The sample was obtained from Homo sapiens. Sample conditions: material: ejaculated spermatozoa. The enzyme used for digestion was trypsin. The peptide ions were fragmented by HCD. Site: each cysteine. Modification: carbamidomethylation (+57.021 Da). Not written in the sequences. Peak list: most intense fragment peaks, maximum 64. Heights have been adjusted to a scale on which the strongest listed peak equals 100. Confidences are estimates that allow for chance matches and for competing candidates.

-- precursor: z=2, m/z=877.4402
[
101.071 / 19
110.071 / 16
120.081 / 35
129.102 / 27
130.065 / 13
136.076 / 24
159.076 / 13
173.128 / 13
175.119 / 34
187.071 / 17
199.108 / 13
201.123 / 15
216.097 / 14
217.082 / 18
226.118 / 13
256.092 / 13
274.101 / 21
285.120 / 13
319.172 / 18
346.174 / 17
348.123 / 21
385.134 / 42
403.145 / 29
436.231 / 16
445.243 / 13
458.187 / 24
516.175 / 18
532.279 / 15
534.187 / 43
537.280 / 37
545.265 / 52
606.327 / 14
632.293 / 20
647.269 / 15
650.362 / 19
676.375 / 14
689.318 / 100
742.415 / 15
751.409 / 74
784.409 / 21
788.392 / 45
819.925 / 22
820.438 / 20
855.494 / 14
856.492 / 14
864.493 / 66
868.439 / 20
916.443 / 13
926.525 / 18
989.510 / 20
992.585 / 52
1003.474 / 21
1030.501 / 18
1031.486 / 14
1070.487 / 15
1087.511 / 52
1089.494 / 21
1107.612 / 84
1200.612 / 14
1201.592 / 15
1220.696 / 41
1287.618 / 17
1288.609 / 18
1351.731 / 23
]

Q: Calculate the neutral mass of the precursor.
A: Applying (m/z − 1.00728) × 2 yields 1752.866 Da.

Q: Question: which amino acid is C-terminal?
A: That is arginine (R).

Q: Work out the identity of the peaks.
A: {"175.119": "y1+", "436.231": "y3+", "537.280": "y4+", "650.362": "y5+", "751.409": "y6+", "864.493": "y7+", "992.585": "y8+", "1107.612": "y9+", "1220.696": "y10+", "1351.731": "y11+", "676.375": "y11++", "784.409": "y13++", "819.925": "y14++", "187.071": "b2+", "274.101": "b3+", "403.145": "b4+", "534.187": "b5+", "647.269": "b6+", "1003.474": "b9+", "256.092": "b3-H2O+", "385.134": "b4-H2O+", "516.175": "b5-H2O+", "159.076": "a2+", "868.439": "p-H2O++", "217.082": "int(SE)", "348.123": "int(SEM)", "120.081": "immonium F"}

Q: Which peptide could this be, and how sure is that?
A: N[+0.9840]ASEMIDKLTLTFNR
Certainty: very high
Next best: nothing close

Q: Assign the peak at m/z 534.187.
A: m/z 534.187 is identified as b5+, representing the first 5 residues (NASEM), charge 1+.